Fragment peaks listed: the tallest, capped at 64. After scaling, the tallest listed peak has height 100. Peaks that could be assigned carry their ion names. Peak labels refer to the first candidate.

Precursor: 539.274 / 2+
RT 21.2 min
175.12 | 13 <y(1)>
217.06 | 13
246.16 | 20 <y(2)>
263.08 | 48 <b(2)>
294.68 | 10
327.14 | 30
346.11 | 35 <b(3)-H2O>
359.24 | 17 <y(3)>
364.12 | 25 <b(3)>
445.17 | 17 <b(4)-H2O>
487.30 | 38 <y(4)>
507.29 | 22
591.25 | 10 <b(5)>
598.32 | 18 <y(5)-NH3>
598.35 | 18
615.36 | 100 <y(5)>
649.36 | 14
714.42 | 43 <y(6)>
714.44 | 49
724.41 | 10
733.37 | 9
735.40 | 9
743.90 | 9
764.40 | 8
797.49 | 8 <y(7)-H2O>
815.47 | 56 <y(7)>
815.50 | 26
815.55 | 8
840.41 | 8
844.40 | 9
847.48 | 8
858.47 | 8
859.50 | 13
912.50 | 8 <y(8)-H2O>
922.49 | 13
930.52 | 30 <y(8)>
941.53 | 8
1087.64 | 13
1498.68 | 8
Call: M[Oxidation]DTVQQLAR
Confidence in the match: firm
Monoisotopic mass: 1076.5284 Da | Intensity explained: 60%

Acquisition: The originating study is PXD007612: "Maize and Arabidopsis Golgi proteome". The study's record names Arabidopsis thaliana and Zea mays. The sample was digested using trypsin. Instrument | TripleTOF 5600.